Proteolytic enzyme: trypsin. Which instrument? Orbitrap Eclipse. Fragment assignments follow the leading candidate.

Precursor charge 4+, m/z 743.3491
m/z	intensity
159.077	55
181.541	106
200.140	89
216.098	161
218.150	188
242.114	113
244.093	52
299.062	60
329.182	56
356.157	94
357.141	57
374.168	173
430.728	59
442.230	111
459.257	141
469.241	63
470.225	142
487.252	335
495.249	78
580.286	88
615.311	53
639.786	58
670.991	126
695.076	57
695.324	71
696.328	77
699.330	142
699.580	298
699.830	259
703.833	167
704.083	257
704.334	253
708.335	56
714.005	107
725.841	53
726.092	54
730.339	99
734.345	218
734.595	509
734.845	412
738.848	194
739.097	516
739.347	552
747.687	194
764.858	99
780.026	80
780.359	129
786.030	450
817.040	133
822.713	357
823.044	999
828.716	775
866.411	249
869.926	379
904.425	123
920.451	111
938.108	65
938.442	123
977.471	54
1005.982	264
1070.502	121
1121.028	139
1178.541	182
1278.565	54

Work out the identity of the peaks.
b2 = 159.077, y2-H2O = 200.140, internal TN = 216.098, y2 = 218.150, b3-H2O = 242.114, internal QD = 244.093, y3-H2O = 329.182, b4-H2O = 356.157, b4-NH3 = 357.141, b4 = 374.168, y7^2+ = 430.728, a5 = 459.257, b5-H2O = 469.241, b5-NH3 = 470.225, b5 = 487.252, y8^2+ = 495.249, y15^3+ = 580.286, b6 = 615.311, y11^2+ = 639.786, y18^3+ = 670.991, y12^2+ = 696.328, y25^4+ = 703.833, y25^4+ isotope = 704.083, y25^4+ 2nd isotope = 704.334, y19^3+ = 714.005, b7 = 730.339, p-H2O^4+ = 738.848, p-NH3^4+ = 739.097, p-NH3^4+ isotope = 739.347, y20^3+ = 747.687, y13^2+ = 764.858, y21^3+ = 786.030, y22^3+ = 828.716, y23^3+ = 866.411, y15^2+ = 869.926, y24^3+ = 904.425, y16^2+ = 920.451, y25^3+ = 938.108, y25^3+ isotope = 938.442, y17^2+ = 977.471, y18^2+ = 1005.982, y19^2+ = 1070.502, y20^2+ = 1121.028, y21^2+ = 1178.541, y11 = 1278.565

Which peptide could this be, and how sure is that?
{"ASTNIQDTEGNTPLHLACDEERVEEAK": "high"}